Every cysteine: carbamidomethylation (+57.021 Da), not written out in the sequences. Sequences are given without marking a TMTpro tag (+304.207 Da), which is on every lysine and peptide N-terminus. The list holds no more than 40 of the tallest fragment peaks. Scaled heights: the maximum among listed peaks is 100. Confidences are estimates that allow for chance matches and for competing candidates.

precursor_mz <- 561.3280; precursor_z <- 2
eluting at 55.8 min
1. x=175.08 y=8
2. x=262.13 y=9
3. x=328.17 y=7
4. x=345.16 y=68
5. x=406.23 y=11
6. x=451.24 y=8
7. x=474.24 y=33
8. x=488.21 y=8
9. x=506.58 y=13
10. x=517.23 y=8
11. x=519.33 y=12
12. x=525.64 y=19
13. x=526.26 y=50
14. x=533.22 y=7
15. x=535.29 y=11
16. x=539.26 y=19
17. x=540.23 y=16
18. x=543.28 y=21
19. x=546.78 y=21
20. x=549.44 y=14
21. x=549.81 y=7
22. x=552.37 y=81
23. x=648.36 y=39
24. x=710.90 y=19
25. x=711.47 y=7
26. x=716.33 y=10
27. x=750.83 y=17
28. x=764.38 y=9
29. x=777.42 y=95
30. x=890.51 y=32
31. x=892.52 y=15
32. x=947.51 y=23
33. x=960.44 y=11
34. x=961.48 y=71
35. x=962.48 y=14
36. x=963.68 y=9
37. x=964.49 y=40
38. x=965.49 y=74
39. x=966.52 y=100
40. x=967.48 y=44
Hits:
- TEIEIGR - weak, 55%
- TLEEIGR - very weak, 25%
- none of these - very weak, 20%
Observed mass: 1120.641 Da
Ion assignments, assuming the first:
y1	175.08
y3-NH3	328.17
y3	345.16
b1	406.23
y4	474.24
b2-H2O	517.23
b2	535.29
p-H2O^2	552.37
b3	648.36
y6	716.33
b4	777.42
b5	890.51
b6	947.51

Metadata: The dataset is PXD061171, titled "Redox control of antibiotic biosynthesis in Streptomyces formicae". The sample under study is from Streptomyces formicae. Conditions of this sample: material: whole-cell biomass; medium: SFM agar; time: 5 days growth. The protease used was trypsin. The measurements used Orbitrap Eclipse as the mass spectrometer and CID for fragmentation. MS2 resolution: low (0.5 m/z tolerance).